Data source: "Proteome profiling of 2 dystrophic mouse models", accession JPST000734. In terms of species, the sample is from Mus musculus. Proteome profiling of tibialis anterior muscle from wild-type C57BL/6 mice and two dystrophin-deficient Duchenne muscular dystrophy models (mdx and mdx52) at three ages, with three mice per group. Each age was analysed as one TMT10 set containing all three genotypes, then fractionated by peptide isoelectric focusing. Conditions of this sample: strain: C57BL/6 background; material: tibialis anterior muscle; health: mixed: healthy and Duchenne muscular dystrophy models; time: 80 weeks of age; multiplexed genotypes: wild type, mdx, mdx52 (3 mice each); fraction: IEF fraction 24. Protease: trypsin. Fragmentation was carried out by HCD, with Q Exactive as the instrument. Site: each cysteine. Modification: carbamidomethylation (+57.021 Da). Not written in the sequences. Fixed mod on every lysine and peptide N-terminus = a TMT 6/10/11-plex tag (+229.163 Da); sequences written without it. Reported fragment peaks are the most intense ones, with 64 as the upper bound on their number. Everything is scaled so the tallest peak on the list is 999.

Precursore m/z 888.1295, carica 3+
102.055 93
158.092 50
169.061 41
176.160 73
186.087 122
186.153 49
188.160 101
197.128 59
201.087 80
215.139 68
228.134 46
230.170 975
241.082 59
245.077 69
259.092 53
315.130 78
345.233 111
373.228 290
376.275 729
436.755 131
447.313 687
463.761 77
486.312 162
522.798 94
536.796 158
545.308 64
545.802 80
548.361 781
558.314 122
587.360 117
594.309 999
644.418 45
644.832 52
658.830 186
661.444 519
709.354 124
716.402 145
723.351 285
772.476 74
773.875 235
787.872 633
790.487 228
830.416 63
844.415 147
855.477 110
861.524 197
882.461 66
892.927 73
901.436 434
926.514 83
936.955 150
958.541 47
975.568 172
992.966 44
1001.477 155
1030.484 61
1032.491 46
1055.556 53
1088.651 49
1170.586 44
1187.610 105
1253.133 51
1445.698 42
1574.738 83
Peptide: E[Methyl]LTERAEDEEEINAELTAK
Assignment confidence: probable, 90%
Modified residues: methylation on E1 | Formula: C107[13C]8H190N26[15N]2O43 | Monoisotopic mass: 2661.3751 Da | Intensity explained: 89% | Bond coverage: 17 of 18 | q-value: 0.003 | Organism: Mus musculus | Order taken from the database: A6-E7
Ion assignments: 102.055: E immonium; 158.092: internal NA-CO; 186.087: internal NA; 197.128: internal LT-H2O; 201.087: internal AE; 215.139: internal LT; 228.134: internal IN; 230.170: tag ion; 241.082: internal EE-H2O; 245.077: internal ED; 259.092: internal EE; 315.130: internal NAE; 345.233: a1; 373.228: b1; 376.275: y1; 436.755: b5^2+; 447.313: y2; 463.761: b6-NH3^2+; 486.312: b2; 536.796: b7^2+; 548.361: y3; 587.360: b3; 594.309: b8^2+; 644.418: y4-NH3; 658.830: b9^2+; 661.444: y4; 716.402: b4; 723.351: b10^2+; 772.476: y5-H2O; 787.872: b11^2+; 790.487: y5; 844.415: b12^2+; 855.477: b5-NH3; 861.524: y6; 882.461: prec-NH3^3+; 892.927: b13-NH3^2+; 901.436: b13^2+; 926.514: b6-NH3; 936.955: b14^2+; 958.541: y7-NH3; 975.568: y7; 992.966: b15-NH3^2+; 1001.477: b15^2+; 1055.556: b7-NH3; 1088.651: y8; 1170.586: b8-NH3; 1187.610: b8; 1445.698: b10; 1574.738: b11